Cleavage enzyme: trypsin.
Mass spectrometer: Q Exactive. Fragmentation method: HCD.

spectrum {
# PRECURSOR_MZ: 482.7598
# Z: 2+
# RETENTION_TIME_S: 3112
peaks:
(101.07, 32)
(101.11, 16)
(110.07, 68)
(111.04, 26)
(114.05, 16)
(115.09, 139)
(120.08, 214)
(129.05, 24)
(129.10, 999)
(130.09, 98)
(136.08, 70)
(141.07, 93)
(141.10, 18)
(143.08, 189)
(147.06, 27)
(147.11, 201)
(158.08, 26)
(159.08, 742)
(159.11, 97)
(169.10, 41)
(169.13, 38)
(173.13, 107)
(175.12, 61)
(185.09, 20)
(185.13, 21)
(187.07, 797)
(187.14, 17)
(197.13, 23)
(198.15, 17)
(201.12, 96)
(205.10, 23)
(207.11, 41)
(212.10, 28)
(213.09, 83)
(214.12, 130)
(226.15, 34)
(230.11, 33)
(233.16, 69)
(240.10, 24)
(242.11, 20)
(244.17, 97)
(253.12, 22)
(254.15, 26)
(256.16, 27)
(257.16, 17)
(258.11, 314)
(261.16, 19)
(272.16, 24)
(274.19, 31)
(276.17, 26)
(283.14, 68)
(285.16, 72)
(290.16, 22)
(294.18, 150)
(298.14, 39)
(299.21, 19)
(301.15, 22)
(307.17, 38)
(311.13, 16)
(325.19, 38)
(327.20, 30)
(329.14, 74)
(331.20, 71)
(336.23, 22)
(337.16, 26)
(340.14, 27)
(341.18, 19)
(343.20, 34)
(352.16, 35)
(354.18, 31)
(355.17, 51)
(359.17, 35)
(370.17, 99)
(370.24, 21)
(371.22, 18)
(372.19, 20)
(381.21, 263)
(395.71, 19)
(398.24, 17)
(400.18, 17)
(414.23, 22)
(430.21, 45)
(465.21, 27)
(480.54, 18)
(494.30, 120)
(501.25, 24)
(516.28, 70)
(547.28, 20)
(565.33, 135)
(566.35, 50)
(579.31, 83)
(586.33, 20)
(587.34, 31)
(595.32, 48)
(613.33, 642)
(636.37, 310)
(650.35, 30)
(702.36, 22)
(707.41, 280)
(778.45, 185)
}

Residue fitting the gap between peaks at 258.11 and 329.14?
The peaks are 71.03 apart, matching alanine (A) with residue mass 71.04.

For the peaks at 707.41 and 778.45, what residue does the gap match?
Gap 71.04: alanine (A), residue mass 71.04.

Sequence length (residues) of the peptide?
10 residues.

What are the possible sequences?
- DAAAAALSFK, 0.99

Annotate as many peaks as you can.
immonium K at 101.11 | int AA-CO at 115.09 | immonium F at 120.08 | y1-H2O at 129.10 | y1-NH3 at 130.09 | int AA at 143.08 | y1 at 147.11 | a2 at 159.08 | int LS-CO at 173.13 | int AL at 185.13 | b2 at 187.07 | int LS at 201.12 | int AAA at 214.12 | a3 at 230.11 | b3-H2O at 240.10 | int ALS-H2O at 254.15 | int AAL at 256.16 | b3 at 258.11 | int ALS at 272.16 | y2-H2O at 276.17 | int AAAA at 285.16 | y2 at 294.18 | a4 at 301.15 | b4-H2O at 311.13 | int AAAL at 327.20 | b4 at 329.14 | int AALS at 343.20 | a5 at 372.19 | y3 at 381.21 | b5 at 400.18 | y4 at 494.30 | y5 at 565.33 | y6 at 636.37 | y7 at 707.41 | y8 at 778.45

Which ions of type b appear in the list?
b2, b3, b4 and b5.

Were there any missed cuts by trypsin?
No.

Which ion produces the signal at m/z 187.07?
m/z 187.07 is identified as b2, representing the first 2 residues (DA), charge 1+.